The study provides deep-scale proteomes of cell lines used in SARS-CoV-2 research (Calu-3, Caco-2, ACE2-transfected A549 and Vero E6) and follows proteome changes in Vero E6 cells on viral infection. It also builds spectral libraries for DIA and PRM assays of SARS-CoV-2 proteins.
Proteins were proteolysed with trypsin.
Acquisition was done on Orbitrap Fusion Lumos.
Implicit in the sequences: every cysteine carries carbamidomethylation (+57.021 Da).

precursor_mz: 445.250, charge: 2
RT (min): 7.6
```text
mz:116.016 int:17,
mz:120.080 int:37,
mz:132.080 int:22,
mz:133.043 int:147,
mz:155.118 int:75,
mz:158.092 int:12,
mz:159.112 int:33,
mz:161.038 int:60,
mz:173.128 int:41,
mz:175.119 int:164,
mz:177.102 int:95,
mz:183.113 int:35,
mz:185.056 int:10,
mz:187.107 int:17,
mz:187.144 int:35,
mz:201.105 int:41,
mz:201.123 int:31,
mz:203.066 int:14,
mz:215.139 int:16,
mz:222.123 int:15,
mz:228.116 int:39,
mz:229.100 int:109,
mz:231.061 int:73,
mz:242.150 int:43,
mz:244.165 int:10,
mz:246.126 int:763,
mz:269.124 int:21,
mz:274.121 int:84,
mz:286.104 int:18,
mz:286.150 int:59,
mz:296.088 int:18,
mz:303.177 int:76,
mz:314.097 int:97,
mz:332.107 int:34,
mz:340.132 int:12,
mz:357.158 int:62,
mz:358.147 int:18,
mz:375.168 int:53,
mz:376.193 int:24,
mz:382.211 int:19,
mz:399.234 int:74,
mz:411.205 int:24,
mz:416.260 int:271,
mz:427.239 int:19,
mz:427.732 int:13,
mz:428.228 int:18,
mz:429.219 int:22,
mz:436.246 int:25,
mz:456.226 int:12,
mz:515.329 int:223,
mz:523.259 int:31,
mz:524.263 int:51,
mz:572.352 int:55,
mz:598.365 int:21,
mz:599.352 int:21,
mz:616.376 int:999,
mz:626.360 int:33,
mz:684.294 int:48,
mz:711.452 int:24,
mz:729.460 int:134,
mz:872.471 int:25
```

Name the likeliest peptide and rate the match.
CLTVLQR (confident)

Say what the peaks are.
133.043 -> a1, 158.092 -> y1-NH3, 173.128 -> int TV-CO, 175.119 -> y1, 183.113 -> int TV-H2O, 187.144 -> int LT-CO, 201.123 -> int TV, 215.139 -> int LT, 242.150 -> int LQ, 246.126 -> a2, 274.121 -> b2, 286.150 -> y2-NH3, 303.177 -> y2, 357.158 -> b3-H2O, 375.168 -> b3, 399.234 -> y3-NH3, 416.260 -> y3, 436.246 -> p-H2O++, 456.226 -> b4-H2O, 515.329 -> y4, 598.365 -> y5-H2O, 599.352 -> y5-NH3, 616.376 -> y5, 711.452 -> y6-H2O, 729.460 -> y6

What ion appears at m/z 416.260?
m/z 416.260 corresponds to y3, i.e. the last 3 residues (LQR), charge 1+.

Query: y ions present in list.
y1, y2, y3, y4, y5 and y6.

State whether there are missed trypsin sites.
None present.

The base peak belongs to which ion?
The identity of the m/z 616.376 peak is y5: the last 5 residues (TVLQR), charge 1+.